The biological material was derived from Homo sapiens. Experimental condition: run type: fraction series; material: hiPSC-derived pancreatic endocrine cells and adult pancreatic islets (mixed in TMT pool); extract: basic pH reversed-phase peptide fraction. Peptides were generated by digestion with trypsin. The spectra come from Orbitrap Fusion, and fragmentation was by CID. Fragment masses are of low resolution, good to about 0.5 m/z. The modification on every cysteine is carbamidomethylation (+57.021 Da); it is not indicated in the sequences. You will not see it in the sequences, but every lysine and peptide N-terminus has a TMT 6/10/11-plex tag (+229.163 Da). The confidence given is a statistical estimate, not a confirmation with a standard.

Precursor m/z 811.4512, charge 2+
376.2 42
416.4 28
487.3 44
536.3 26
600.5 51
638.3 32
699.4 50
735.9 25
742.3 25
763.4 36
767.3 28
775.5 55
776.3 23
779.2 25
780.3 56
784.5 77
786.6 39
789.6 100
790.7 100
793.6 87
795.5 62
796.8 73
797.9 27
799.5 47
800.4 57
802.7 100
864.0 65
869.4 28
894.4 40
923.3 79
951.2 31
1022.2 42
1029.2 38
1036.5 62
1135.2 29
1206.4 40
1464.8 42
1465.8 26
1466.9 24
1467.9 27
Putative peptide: WALVCNLCK (high, 99%)
Matched intensity: 28%
Protein: Protein Jade-3 (JADE3, Q92613)
Precursor neutral mass: 1620.888 Da
Fragment annotation: 376.2 is y1; 536.3 is y2; 763.4 is y4; 923.3 is y5; 1022.2 is y6; 1206.4 is y8; 416.4 is b1; 487.3 is b2; 600.5 is b3; 699.4 is b4; 802.7 is prec-H2O++